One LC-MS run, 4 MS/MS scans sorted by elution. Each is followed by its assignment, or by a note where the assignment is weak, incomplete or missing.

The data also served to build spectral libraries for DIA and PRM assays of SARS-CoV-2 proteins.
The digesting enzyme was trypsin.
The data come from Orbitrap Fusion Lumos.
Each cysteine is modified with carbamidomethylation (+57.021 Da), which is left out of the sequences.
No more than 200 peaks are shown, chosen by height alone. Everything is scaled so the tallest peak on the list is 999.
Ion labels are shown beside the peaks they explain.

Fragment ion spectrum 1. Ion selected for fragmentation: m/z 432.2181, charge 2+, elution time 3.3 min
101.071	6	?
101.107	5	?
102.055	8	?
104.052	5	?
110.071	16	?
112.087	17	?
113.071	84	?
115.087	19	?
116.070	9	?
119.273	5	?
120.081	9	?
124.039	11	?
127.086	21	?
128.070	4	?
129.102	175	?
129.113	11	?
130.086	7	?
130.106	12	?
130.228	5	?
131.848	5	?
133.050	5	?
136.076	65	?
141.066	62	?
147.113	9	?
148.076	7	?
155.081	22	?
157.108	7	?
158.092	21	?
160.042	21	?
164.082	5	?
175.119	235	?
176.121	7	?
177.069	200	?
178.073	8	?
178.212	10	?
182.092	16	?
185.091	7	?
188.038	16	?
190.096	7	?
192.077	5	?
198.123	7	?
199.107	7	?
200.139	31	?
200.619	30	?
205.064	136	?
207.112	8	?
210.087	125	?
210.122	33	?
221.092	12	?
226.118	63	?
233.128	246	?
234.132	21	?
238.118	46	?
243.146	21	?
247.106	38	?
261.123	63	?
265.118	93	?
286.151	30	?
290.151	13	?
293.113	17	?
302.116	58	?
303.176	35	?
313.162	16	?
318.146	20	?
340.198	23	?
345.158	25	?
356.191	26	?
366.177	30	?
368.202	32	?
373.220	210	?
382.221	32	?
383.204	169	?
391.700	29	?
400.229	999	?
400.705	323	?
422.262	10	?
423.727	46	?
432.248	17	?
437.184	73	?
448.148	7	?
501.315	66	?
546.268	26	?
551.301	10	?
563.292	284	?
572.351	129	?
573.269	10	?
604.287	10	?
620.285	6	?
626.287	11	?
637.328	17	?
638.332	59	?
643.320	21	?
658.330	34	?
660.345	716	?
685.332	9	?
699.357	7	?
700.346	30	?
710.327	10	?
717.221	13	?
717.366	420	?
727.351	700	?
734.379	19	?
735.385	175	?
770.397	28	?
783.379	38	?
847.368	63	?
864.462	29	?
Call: unassigned
Seems to contain ions of: M[Oxidation]GPYPQR, charge 2, m/z 432.70; its peaks: y_1 175.119, b_2 205.064, b_3 302.116, y_2 303.176, y_3 400.229, y_4 563.292, y_5 660.345, y_6 717.366

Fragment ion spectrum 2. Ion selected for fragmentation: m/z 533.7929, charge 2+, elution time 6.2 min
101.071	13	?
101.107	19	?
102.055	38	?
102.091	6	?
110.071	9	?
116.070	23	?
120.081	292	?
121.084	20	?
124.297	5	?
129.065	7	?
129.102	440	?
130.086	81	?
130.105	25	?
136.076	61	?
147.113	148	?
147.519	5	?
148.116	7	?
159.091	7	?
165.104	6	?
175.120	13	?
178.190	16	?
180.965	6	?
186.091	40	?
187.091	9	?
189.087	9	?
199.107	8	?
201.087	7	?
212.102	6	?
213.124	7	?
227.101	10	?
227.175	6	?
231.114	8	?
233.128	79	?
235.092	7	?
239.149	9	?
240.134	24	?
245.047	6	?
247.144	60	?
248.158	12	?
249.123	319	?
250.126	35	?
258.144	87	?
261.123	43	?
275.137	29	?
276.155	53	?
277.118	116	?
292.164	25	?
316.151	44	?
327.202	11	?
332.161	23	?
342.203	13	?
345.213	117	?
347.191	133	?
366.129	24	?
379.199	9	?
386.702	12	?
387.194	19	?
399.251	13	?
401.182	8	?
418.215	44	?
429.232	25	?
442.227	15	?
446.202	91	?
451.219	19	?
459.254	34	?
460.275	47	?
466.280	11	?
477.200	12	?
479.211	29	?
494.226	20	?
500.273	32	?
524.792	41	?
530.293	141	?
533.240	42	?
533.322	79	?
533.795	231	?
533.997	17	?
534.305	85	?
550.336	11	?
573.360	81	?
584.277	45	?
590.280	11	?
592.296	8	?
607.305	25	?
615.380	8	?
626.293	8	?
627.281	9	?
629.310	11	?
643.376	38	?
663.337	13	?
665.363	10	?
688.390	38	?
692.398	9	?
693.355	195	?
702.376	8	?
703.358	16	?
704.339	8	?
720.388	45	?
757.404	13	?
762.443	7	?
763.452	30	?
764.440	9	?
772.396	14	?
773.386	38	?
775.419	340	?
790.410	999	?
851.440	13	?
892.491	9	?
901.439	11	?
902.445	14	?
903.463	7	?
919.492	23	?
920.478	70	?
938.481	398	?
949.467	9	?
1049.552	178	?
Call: no confident match

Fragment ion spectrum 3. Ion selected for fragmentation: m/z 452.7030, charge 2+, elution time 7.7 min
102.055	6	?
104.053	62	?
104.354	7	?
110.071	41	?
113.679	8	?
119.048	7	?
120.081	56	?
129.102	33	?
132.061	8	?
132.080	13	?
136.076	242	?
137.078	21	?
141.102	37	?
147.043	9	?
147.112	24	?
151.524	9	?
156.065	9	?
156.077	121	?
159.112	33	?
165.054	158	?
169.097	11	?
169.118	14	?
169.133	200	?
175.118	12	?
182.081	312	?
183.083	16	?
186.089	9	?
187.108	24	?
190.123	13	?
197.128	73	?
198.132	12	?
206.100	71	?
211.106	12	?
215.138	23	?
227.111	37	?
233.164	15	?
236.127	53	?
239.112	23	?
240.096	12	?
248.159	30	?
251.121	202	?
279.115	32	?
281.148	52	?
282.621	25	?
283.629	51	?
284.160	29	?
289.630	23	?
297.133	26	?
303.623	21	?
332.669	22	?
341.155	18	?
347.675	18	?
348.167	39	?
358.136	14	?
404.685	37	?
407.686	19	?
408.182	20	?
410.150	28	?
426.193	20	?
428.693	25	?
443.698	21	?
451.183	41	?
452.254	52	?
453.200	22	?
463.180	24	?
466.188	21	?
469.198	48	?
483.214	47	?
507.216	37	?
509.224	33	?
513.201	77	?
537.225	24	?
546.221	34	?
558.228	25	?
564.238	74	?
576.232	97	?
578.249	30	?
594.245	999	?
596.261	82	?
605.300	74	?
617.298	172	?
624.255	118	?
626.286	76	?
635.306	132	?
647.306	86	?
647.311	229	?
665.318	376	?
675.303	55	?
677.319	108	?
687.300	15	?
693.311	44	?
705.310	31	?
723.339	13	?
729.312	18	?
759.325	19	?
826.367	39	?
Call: none found

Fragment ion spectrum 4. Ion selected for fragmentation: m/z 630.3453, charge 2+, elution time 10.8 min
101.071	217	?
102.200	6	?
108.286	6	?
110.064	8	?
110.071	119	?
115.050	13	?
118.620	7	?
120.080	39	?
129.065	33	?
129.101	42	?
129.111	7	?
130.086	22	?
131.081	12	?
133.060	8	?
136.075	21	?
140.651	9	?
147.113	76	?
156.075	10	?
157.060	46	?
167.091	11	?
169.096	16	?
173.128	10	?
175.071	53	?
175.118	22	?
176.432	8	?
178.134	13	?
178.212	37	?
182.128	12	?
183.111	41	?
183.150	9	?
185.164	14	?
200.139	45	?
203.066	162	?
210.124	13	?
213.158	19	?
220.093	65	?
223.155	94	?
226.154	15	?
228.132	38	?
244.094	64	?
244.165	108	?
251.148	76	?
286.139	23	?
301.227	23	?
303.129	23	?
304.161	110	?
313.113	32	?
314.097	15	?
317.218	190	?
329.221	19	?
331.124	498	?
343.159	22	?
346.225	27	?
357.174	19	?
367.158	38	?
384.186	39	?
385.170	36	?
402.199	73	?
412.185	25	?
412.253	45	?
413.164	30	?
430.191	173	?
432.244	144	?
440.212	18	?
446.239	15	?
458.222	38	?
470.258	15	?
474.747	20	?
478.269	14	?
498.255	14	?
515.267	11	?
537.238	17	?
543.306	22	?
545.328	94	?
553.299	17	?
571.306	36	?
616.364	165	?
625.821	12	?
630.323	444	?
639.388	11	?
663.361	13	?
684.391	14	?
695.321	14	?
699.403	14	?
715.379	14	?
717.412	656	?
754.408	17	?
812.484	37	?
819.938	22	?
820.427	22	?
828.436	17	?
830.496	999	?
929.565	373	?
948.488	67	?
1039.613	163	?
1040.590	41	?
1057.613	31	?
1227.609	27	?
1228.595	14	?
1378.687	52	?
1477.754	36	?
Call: unidentified